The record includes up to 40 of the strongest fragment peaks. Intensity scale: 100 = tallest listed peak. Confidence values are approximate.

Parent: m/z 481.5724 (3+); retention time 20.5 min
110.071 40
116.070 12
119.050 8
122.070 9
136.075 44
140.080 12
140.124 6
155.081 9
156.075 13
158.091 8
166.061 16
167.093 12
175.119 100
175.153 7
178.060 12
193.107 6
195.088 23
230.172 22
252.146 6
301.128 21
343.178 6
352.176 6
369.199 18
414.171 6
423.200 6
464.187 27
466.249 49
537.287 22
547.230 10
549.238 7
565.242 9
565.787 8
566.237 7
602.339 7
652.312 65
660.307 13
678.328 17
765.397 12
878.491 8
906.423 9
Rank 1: YHYTIIDAPGHR
Reliability: 90%
Mods: none
Theoretical neutral mass: 1441.7102 Da
Mass error: -10.3 ppm
Intensity explained: 75%
Bond coverage: 9 of 11
Measured neutral mass: 1441.695 Da
Peak assignments:
110.071 40 immonium H
116.070 12 unassigned
119.050 8 unassigned
122.070 9 unassigned
136.075 44 immonium Y
140.080 12 unassigned
140.124 6 unassigned
155.081 9 int(PG)
156.075 13 unassigned
158.091 8 y1-NH3+
166.061 16 unassigned
167.093 12 int(GH-CO)
175.119 100 y1+
175.153 7 unassigned
178.060 12 unassigned
193.107 6 unassigned
195.088 23 int(GH)
230.172 22 unassigned
252.146 6 unassigned
301.128 21 b2+
343.178 6 unassigned
352.176 6 y3-NH3+
369.199 18 y3+
414.171 6 unassigned
423.200 6 unassigned
464.187 27 b3+
466.249 49 y4+
537.287 22 y5+
547.230 10 b4-H2O+
549.238 7 unassigned
565.242 9 b4+
565.787 8 unassigned
566.237 7 unassigned
602.339 7 unassigned
652.312 65 y6+
660.307 13 b5-H2O+
678.328 17 b5+
765.397 12 y7+
878.491 8 y8+
906.423 9 b7+

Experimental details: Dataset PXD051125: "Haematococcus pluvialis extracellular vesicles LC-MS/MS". Experimental condition: organism: Haematococcus pluvialis; material: extracellular vesicles from culture medium; treatment: high light (350 µmol/m2/s) and sodium acetate (45 mM) stress; extract: exosome protein extraction kit, tryptic peptides; method: TMT labelling, HPLC fractionation, LC-MS/MS. Proteins were subjected to digestion with trypsin.